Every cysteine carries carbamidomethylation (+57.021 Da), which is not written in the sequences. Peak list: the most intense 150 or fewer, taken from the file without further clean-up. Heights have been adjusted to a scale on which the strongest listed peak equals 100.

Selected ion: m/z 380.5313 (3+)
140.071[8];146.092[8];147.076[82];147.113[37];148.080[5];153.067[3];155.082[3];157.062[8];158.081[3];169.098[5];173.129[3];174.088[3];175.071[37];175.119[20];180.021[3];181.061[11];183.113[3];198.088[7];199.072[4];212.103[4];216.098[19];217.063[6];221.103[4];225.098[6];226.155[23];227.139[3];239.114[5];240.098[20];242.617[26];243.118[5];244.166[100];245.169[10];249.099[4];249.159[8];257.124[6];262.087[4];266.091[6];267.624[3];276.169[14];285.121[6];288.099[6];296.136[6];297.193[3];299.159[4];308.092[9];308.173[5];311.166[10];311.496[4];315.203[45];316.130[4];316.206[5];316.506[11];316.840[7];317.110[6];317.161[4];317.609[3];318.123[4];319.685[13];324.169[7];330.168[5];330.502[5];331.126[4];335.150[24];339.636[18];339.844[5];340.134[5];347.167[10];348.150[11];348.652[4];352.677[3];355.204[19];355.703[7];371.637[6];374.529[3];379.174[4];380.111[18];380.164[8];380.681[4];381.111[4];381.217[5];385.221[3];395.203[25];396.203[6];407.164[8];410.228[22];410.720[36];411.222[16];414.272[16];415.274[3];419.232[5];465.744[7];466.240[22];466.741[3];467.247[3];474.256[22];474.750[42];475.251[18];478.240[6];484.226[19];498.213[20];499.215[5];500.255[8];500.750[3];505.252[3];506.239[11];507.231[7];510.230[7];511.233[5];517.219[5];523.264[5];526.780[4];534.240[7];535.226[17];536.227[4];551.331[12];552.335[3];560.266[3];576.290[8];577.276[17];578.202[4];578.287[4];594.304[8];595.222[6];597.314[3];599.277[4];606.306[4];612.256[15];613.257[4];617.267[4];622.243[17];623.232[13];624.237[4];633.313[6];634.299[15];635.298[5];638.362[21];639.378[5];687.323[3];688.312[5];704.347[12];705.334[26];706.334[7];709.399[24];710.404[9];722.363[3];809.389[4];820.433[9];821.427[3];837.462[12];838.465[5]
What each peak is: 147.11 -> y1 +K, 244.17 -> y2 +P, 315.20 -> y3 +A, 414.27 -> y4 +V, 551.33 -> y5 +H, 276.17 -> y5^2, 638.36 -> y6 +S, 319.69 -> y6^2, 709.40 -> y7 +A, 355.20 -> y7^2, 837.46 -> y8 +Q, 419.23 -> y8^2, 526.78 -> y10^2 +SQ, 175.07 -> b2 +SS, 226.16 -> y2-H2O, 227.14 -> y2-NH3, 297.19 -> y3-H2O, 820.43 -> y8-NH3, 410.23 -> y8-H2O^2, 410.72 -> y8-NH3^2, 474.26 -> y9-H2O^2, 474.75 -> y9-NH3^2, 157.06 -> b2-H2O, 285.12 -> b3-H2O, 147.08 -> a2, 374.53 -> prec-H2O^3, 169.10 -> int(AP), 198.09 -> int(SQ-H2O), 216.10 -> int(SQ), 225.10 -> int(SH), 257.12 -> int(QQ), 296.14 -> int(ASH), 308.17 -> int(HVA), 324.17 -> int(SHV), 395.20 -> int(ASHV), 148.08 -> a2 13C, 245.17 -> y2 13C, 316.21 -> y3 13C, 355.70 -> y7^2 13C, 396.20 -> int(ASHV) 13C, 411.22 -> y8-NH3^2 13C, 415.27 -> y4 13C, 475.25 -> y9-NH3^2 13C, 552.34 -> y5 13C, 710.40 -> y7 13C, 838.47 -> y8 13C
ID: SSQQASHVAPK (confident, 99%)
Theoretical neutral mass: 1138.5731 Da
Error: -0.9 ppm
Explained intensity: 50%
Bonds covered: 10 of 10
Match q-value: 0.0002
Source protein: Ceruloplasmin (Cp, G3X8Q5)
Organism: Mus musculus
Order taken from the database: none

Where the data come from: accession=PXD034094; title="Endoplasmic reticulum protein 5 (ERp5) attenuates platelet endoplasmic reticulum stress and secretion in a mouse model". The analysed material came from Mus musculus. Sample conditions: genotype: wild type; material: platelet releasate; treatment: thrombin 0.5 U/ml; time: 5 min; sex: male. Cleaved with trypsin. Tandem mass spectra were obtained on Q Exactive HF by means of HCD fragmentation.